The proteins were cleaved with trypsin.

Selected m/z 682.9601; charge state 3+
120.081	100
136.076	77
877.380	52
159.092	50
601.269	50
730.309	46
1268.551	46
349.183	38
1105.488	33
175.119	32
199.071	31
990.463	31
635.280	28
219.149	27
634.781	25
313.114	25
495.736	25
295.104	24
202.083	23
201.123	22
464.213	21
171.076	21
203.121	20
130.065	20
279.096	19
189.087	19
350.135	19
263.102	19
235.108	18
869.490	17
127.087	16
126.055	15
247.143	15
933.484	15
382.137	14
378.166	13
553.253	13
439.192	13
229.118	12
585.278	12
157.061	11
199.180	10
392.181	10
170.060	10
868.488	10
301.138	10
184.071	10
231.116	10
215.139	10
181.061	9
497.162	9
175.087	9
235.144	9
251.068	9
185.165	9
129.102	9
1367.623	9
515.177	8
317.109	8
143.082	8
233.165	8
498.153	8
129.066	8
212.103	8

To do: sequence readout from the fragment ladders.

Precursor at m/z 682.9601 and 3+, hence neutral mass 2045.858 Da.

y ions: C-terminus first, starting mass water plus a proton (19.018):
y1 175.119: +156.101 = R
y3 349.183: +174.064 = possibly A + C, or S + S
y4 464.213: +115.030 = D
y5 601.269: +137.056 = H
y6 730.309: +129.040 = E
y7 877.380: +147.071 = F
y8 990.463: +113.083 = L/I
y9 1105.488: +115.025 = D
y10 1268.551: +163.063 = Y
y11 1367.623: +99.072 = V
End of the y ladder to MH+: 679.24 = a stretch that the mass alone does not identify

Together the steps give [gap 679.24]VYDLFEHD[gap 174.064]R, with each open stretch written as its mass. Each L may be isoleucine.

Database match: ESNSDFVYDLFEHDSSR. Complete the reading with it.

ESNSDF weighs 679.245, for the gap of 679.24.
SS weighs 174.064, for the gap of 174.064.
Its calculated mass is 2045.860 Da, and the precursor gives 2045.858.

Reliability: 0.99
Assigned peaks: imm. F = 120.081, imm. Y = 136.076, y7 = 877.380, y5 = 601.269, y6 = 730.309, y10 = 1268.551, y3 = 349.183, y9 = 1105.488, y1 = 175.119, b2-H2O = 199.071, y8 = 990.463, y10++ 13C = 635.280, int. FV-CO = 219.149, y10++ = 634.781, b3-H2O = 313.114, y8++ = 495.736, int. SN = 202.083, int. DL-CO = 201.123, y4 = 464.213, int. YD = 279.096, a2 = 189.087, int. SDF = 350.135, int. DF = 263.102, int. DF-CO = 235.108, int. FV = 247.143, int. EHD = 382.137, int. VYD = 378.166, y9++ = 553.253, y7++ = 439.192, int. DL = 229.118, int. YDL = 392.181, y5++ = 301.138, int. SN-H2O = 184.071, y11 = 1367.623, b5-H2O = 515.177, int. NSD = 317.109